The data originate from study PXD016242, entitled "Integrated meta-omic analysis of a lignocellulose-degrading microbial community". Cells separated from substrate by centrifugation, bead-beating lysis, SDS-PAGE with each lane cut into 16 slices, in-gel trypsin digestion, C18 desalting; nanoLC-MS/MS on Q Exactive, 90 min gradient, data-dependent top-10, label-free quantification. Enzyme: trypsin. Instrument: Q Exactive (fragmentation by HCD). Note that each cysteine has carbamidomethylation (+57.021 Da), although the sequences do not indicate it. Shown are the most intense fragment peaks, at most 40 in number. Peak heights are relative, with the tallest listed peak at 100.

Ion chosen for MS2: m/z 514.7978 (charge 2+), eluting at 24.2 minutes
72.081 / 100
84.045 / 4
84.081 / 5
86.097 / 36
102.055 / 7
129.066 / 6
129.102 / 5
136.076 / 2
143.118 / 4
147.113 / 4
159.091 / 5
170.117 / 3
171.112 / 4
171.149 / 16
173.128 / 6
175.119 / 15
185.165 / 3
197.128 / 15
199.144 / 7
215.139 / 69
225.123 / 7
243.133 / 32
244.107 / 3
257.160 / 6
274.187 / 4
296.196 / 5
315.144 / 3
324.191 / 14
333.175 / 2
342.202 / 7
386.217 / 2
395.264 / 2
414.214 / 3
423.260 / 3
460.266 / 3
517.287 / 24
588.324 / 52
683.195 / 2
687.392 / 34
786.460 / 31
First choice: EIVVAGWVR, 0.99
Modifications: none
Formula: C48H77N13O12
Precursor error: -0.4 ppm
Backbone bonds with an ion: 7 of 8
From protein: Asparagine--tRNA ligase (asnS, A3DBI2)
Position in protein: 20-28
Organism: Acetivibrio thermocellus
Neutral mass: 1027.581 Da
Residues the ladder does not order: E1-I2
Peaks accounted for: imm. V = 72.081; imm. E-H2O = 84.045; imm. L/I = 86.097; a1 = 102.055; int. AG = 129.066; int. VA-CO = 143.118; imm. W = 159.091; int. VA = 171.112; int. VV-CO = 171.149; y1 = 175.119; int. VV = 199.144; a2 = 215.139; b2-H2O = 225.123; b2 = 243.133; int. GW = 244.107; y2-NH3 = 257.160; y2 = 274.187; int. AGW = 315.144; b3-H2O = 324.191; b3 = 342.202; int. VAGW = 414.214; b4-H2O = 423.260; y3 = 460.266; y4 = 517.287; y5 = 588.324; y6 = 687.392; y7 = 786.460